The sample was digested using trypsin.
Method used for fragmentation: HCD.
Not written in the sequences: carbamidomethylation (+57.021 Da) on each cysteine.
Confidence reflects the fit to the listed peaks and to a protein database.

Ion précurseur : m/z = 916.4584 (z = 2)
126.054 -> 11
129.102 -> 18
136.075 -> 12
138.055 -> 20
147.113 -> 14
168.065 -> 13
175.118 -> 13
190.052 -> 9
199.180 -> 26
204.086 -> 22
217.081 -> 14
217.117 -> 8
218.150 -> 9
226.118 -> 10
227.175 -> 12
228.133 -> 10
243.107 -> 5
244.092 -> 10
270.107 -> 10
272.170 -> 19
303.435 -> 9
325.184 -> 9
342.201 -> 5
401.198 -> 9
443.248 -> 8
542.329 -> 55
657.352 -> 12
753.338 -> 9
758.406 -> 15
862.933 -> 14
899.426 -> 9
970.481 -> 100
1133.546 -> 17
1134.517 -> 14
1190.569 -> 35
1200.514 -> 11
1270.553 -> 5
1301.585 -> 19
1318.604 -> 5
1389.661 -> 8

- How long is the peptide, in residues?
  It contains 17 residues.

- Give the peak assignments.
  {"147.113": "y1", "218.150": "y2", "542.329": "y5", "758.406": "y7", "970.481": "y9", "1133.546": "y10", "1190.569": "y11", "1389.661": "y13", "227.175": "b2", "342.201": "b3", "443.248": "b4", "129.102": "y1-H2O", "1301.585": "y12-NH3", "199.180": "a2", "217.081": "int. DT", "226.118": "int. PQ", "228.133": "int. QV", "325.184": "int. PQV", "136.075": "Imm-Y"}

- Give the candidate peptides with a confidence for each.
  1) LIDTAQGYPDSEPQVAK 99%